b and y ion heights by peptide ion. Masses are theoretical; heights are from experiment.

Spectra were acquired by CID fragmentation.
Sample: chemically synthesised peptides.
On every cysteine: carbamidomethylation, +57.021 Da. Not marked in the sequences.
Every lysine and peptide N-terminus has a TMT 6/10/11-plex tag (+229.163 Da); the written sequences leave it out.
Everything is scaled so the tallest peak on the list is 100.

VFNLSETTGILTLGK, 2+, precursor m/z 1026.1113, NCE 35
329.239 25 b1
376.276 19 y1
433.297 66 y2
476.307 32 b2
546.381 47 y3
590.350 80 b3
647.429 71 y4
703.434 72 b4
760.513 100 y5
790.466 39 b5
873.597 24 y6
919.509 81 b6
930.619 71 y7
1031.666 14 y8
1121.604 28 b8
1132.714 81 y9
1178.625 43 b9
1261.756 32 y10
1291.710 75 b10
1348.788 95 y11
1404.794 49 b11
1461.873 31 y12
1505.841 17 b12
1575.916 26 y13
1618.925 5 b13
1675.947 11 b14
1722.984 36 y14

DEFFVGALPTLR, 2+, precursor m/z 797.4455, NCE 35
288.203 3 y2
345.197 43 b1
389.251 2 y3
413.761 2 y8++
474.240 59 b2
486.303 28 y4
487.295 5 y9++
599.388 18 y5
621.308 55 b3
625.351 1 y11++
670.425 15 y6
727.446 92 y7
768.377 82 b4
826.515 53 y8
867.445 60 b5
924.466 39 b6
973.583 65 y9
995.504 100 b7
1108.588 99 b8
1120.651 77 y10
1205.640 2 b9
1249.694 47 y11
1306.688 6 b10
1419.772 8 b11

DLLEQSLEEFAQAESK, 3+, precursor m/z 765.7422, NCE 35
345.197 7 b1
376.276 53 y1
396.227 7 y5++
458.281 7 b2
463.308 77 y2
571.365 17 b3
592.350 100 y3
634.322 7 y9++
663.387 60 y4
700.408 20 b4
734.380 10 y11++
791.446 20 y5
828.466 13 b5
862.483 13 y6
862.931 7 y13++
915.498 7 b6
919.473 3 y14++
1028.583 30 b7
1157.625 13 b8
1286.668 20 b9
1433.736 10 b10
1504.773 13 b11

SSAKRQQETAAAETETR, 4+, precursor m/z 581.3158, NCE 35
175.119 5 y1
276.167 100 y2
330.215 6 b5+++
372.901 3 b6+++
404.234 3 b2
405.209 3 y3
415.587 8 b7+++
416.768 12 b4++
458.602 45 b8+++
475.271 6 b3
492.284 20 b9+++
494.819 6 b5++
506.257 48 y4
515.963 33 b10+++
539.754 61 y10++
558.848 5 b6++
563.321 30 b12+++
606.335 70 b13+++
616.664 2 y14+++
622.877 2 b7++
635.299 20 y5
640.018 89 b14+++
667.813 5 y12++
669.354 9 y16+++
683.032 89 b15+++
687.399 6 b8++
706.337 22 y6
716.715 31 b16+++
737.923 8 b9++
773.441 22 b10++
777.374 19 y7
808.960 38 b11++
832.529 3 b4
844.478 31 b12++
848.411 14 y8
909.000 22 b13++
924.492 2 y14++
949.458 16 y9
959.523 14 b14++
1024.045 3 b15++
1078.501 3 y10

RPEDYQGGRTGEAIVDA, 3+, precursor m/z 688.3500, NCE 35
306.687 6 b3++
364.200 37 b4++
509.761 3 b6++
587.297 66 y12++
644.833 6 b9++
727.394 9 b4
788.389 16 b12++
823.908 41 b13++
880.450 100 b14++
929.984 62 b15++
931.484 16 y9
987.498 9 b16++
1336.649 9 y13

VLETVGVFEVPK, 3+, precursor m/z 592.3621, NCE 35
237.168 1 y2++
376.276 23 y1
424.758 4 y5++
473.328 100 y2
474.292 14 y6++
502.803 3 y7++
552.337 1 y8++
571.365 10 b3
572.397 9 y3
602.861 4 y9++
701.440 4 y4
771.481 1 b5
828.503 3 b6
927.571 12 b7
1203.682 3 b9

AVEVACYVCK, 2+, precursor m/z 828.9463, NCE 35
301.207 27 b1
376.276 23 y1
400.276 33 b2
529.318 100 b3
536.306 61 y2
628.387 66 b4
629.312 13 y8++
635.375 39 y3
699.424 49 b5
798.438 35 y4
859.455 27 b6
958.469 57 y5
1022.518 27 b7
1029.506 99 y6
1121.586 39 b8
1128.574 54 y7
1257.617 51 y8
1281.617 11 b9
1356.685 31 y9

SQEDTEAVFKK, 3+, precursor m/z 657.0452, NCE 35
317.202 7 b1
367.270 7 y2++
376.276 24 y1
440.805 25 y3++
445.261 5 b2
490.339 24 y4++
525.857 74 y5++
574.303 16 b3
590.379 10 y6++
640.903 100 y7++
689.330 87 b4
698.416 24 y8++
733.534 14 y2
762.937 15 y9++
790.378 9 b5
797.430 35 b10++
826.967 12 y10++
880.602 29 y3
919.421 32 b6
979.670 8 y4
990.458 21 b7
1050.708 5 y5
1089.526 14 b8
1236.595 5 b9
1280.798 2 y7

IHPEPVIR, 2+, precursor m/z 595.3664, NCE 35
175.119 11 y1
288.203 4 y2
343.254 58 b1
353.708 4 b4++
402.234 7 b5++
424.243 16 y7++
451.768 29 b6++
480.313 71 b2
484.324 100 y4
508.311 4 b7++
577.366 9 b3
613.367 4 y5
706.409 82 b4
710.420 89 y6
847.478 87 y7
902.530 11 b6
1015.614 29 b7

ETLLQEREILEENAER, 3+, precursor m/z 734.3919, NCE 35
304.162 2 y2
359.213 10 b1
375.199 3 y3
460.260 9 b2
489.242 28 y4
550.319 22 b7++
551.772 2 y9++
573.345 26 b3
614.840 26 b8++
618.284 35 y5
629.823 47 y10++
671.382 42 b9++
686.429 31 b4
694.344 5 y11++
727.924 6 b10++
747.327 20 y6
758.374 3 y12++
792.446 84 b11++
814.487 29 b5
856.967 77 b12++
860.411 35 y7
871.458 10 y14++
913.989 71 b13++
921.981 44 y15++
943.530 24 b6
949.507 35 b14++
973.495 21 y8
1014.028 100 b15++
1102.537 20 y9
1228.673 1 b8
1341.758 2 b9
1454.842 2 b10
1583.884 1 b11

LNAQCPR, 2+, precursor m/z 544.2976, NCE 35
175.119 20 y1
272.172 23 y2
316.153 6 y5++
343.254 37 b1
373.174 4 y6++
432.202 16 y3
457.297 60 b2
528.334 57 b3
560.261 14 y4
631.298 25 y5
656.393 67 b4
745.341 98 y6
816.424 100 b5
913.476 23 b6